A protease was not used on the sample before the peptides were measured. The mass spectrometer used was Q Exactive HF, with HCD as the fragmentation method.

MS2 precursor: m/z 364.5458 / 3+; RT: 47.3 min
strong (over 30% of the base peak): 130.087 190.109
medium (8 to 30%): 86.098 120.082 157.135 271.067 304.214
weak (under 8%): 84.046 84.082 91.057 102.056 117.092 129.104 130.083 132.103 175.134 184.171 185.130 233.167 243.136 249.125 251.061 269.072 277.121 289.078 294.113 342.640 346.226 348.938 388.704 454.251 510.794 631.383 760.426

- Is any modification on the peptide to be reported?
  Negative.

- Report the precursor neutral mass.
  Using (m/z − 1.00728) × 3, the mass is 1090.616 Da.

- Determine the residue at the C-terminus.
  Residue: leucine or isoleucine (L/I).

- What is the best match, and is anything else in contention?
  1. ALFEKNKEL 0.99

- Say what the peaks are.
  imm(E-18) 84.046 | imm(K-17) 84.082 | imm(L/I) 86.098 | imm(E) 102.056 | imm(F) 120.082 | y1 132.103 | a2 157.135 | b2 185.130 | y2-18 243.136 | y7(2+) 454.251 | y8(2+) 510.794 | y5 631.383 | y6 760.426

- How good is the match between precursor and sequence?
  The calculated m/z equals 364.5414; accordingly, the error equals +12.2 ppm.

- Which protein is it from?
  Coiled-coil domain-containing protein 102A (CCDC102A, Q96A19), residues 410 to 418.

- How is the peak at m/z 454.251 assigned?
  m/z 454.251, ion y7(2+), the last 7 residues (FEKNKEL), charge 2+.